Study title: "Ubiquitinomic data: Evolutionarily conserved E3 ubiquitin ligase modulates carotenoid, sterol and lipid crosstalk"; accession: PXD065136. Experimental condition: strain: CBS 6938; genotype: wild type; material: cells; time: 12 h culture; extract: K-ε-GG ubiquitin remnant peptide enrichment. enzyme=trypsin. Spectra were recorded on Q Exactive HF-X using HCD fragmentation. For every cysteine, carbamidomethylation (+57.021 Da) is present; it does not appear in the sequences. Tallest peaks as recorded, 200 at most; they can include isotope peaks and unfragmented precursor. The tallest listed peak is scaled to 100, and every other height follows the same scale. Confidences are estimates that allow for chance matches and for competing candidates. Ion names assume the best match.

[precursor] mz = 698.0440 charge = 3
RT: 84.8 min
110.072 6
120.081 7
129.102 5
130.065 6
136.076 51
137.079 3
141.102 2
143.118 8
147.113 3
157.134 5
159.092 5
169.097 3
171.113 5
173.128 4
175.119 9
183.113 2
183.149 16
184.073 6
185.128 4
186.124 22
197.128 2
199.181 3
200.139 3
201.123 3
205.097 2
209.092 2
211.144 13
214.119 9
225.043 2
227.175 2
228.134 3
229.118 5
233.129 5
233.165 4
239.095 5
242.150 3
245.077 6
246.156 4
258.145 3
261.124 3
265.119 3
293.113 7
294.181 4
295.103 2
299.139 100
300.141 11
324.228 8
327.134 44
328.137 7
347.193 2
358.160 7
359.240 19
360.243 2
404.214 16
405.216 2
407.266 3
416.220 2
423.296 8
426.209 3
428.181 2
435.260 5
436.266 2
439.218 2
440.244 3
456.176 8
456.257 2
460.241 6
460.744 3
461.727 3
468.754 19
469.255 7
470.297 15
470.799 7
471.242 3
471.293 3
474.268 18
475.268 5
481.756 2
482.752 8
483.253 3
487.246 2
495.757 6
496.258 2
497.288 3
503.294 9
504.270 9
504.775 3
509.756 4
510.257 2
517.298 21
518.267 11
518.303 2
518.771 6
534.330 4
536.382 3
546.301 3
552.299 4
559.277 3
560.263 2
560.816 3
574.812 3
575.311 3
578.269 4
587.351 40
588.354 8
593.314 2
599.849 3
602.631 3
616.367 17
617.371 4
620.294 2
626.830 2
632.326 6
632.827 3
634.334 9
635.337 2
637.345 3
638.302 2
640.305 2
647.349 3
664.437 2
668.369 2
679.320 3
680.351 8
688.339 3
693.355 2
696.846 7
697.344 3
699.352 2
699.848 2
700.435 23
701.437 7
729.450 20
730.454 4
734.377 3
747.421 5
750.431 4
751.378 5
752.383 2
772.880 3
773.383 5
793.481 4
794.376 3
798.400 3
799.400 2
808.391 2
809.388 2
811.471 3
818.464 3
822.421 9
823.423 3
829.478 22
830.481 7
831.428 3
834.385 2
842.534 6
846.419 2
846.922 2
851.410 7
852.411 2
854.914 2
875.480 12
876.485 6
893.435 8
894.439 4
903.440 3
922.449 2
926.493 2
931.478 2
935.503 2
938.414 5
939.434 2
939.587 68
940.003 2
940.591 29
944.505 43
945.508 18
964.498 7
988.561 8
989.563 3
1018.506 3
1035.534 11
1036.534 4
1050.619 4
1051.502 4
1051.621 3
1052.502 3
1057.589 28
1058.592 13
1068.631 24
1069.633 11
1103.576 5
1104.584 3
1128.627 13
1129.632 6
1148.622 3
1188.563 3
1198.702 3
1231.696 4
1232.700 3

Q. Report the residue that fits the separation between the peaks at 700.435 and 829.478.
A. Between the peaks lies a gap of 129.043, matching glutamate (E), for which the residue mass is 129.043.

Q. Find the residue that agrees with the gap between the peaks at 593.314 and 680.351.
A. The gap amounts to 87.037; the matching residue is serine (S) at residue mass 87.032.

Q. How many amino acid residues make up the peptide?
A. 18 residues in total.

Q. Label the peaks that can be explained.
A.
ion	m/z
immonium H	110.072
y1	175.119
a2	186.124
b2	214.119
y2	246.156
y5++	294.181
int LDE	358.160
y3	359.240
y3 iso1	360.243
b7++	426.209
b3	456.257
int LDEI	471.242
y4	474.268
y4 iso1	475.268
b8++	482.752
b8++ iso1	483.253
b9-NH3++	509.756
b9-NH3++ iso1	510.257
b9++	518.267
b9++ iso1	518.771
b10++	574.812
b10++ iso1	575.311
y5	587.351
y5 iso1	588.354
b4	593.314
b11++	632.326
b11++ iso1	632.827
b5	680.351
b12-NH3++	688.339
y6	700.435
y6 iso1	701.437
y7-H2O	811.471
a7	823.423
y7	829.478
y7 iso1	830.481
b7-NH3	834.385
b7	851.410
b7 iso1	852.411
y8-H2O	926.493
y16++	940.003
y8	944.505
y8 iso1	945.508
b8	964.498
b9-NH3	1018.506
b9	1035.534
b9 iso1	1036.534
y9	1057.589
y9 iso1	1058.592
y10	1128.627
y10 iso1	1129.632
b10	1148.622

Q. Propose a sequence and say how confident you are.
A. NVK(gg)HSGNIALDEIIDIAR
Estimated confidence: 99%
Other candidates: none
Probably mixed in: YYEPILVIGAEK [z=2] - y1 147.113, b2 327.134, y3 347.193, y4 404.214, b3 456.176, y5 517.298, y6 616.367, y7 729.450, y8 842.534, y9 939.587, y10 1068.631, y11 1231.696